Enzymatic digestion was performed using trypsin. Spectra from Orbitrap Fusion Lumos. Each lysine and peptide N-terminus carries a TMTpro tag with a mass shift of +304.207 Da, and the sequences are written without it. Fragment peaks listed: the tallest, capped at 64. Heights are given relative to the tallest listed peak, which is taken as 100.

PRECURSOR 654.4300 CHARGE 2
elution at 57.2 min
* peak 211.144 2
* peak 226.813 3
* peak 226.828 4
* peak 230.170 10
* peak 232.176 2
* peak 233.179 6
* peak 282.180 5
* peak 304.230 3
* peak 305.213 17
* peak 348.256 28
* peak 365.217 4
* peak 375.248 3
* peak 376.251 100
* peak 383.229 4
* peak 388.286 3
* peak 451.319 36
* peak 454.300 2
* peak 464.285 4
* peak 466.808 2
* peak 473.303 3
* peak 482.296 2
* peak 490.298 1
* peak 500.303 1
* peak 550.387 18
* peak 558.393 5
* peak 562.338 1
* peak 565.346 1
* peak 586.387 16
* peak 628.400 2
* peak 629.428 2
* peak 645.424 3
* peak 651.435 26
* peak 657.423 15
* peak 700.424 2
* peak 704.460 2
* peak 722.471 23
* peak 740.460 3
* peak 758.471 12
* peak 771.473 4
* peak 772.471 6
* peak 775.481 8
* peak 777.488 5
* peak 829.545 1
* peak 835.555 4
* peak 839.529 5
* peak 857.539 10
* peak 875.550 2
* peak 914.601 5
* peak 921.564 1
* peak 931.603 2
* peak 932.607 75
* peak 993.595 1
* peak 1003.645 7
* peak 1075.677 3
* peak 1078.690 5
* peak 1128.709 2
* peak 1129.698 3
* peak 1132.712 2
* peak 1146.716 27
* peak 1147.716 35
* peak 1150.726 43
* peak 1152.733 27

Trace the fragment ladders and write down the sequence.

Neutral precursor mass: 1306.845 Da, from m/z 654.4300 at charge 2+.

y fragments, read from the C-terminus, starting with one water and one proton (19.018):
y1 451.319: +432.301 = K(+304.21)
y2 550.387: +99.068 = V
y3 651.435: +101.048 = T
y4 722.471: +71.036 = A
y5 835.555: +113.084 = L/I
y6 932.607: +97.052 = P
Subtracting the last y ion from MH+: 375.25 = A with the terminal +304.21

The b-ion series, read from the N-terminus, with a start of 1.007 (one proton):
b1 376.251: +375.244 = A with the terminal +304.21
b2 473.303: +97.052 = P
b3 586.387: +113.084 = L/I
b4 657.423: +71.036 = A
b5 758.471: +101.048 = T
b6 857.539: +99.068 = V
Step from the final b ion to the whole peptide (MH+ - H2O): 432.30 = K(+304.21)

The assignment is APLATVK, and calculation gives its mass as 1306.847 Da. The ladders do not distinguish L from I.

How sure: almost certain, 99%
Annotated peaks:
* 211.14 = int PL
* 282.18 = int PLA
* 305.21 = whole tag
* 348.26 = a1
* 376.25 = b1
* 383.23 = int PLAT
* 451.32 = y1
* 466.81 = y6^2
* 473.30 = b2
* 482.30 = int PLATV
* 550.39 = y2
* 558.39 = a3
* 586.39 = b3
* 629.43 = a4
* 645.42 = parent-H2O^2
* 651.44 = y3
* 657.42 = b4
* 704.46 = y4-H2O
* 722.47 = y4
* 740.46 = b5-H2O
* 758.47 = b5
* 829.55 = a6
* 835.56 = y5
* 839.53 = b6-H2O
* 857.54 = b6
* 914.60 = y6-H2O
* 932.61 = y6